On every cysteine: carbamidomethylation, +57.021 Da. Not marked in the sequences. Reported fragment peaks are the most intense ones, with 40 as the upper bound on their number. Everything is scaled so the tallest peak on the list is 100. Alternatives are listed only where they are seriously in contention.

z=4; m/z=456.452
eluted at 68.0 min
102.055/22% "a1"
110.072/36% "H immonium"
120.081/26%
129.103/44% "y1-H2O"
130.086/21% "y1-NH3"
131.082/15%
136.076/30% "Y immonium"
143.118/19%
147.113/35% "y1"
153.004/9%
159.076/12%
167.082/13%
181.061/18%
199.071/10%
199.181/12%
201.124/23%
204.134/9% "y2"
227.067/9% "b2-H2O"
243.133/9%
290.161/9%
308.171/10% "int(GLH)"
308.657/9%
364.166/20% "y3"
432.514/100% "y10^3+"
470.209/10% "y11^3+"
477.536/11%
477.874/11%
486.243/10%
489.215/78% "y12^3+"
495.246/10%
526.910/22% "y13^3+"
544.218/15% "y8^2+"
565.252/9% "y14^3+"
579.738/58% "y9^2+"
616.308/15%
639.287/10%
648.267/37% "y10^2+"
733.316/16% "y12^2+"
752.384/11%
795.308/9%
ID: EDLGLHAYRCEDCGK [99%]
Modified residues: only the fixed ones; Chemical formula: C74H115N23O27S2; Calculated monoisotopic mass: 1821.7774 Da; Matched intensity: 68%; Order not fixed by the main ion series: Y8-D12

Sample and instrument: Taxon: Homo sapiens. Conditions of this sample: material: colorectal tissue, microdissected cells (FFPE); clinical group: adenoma. The protease used was trypsin. Precursor fragmentation: HCD.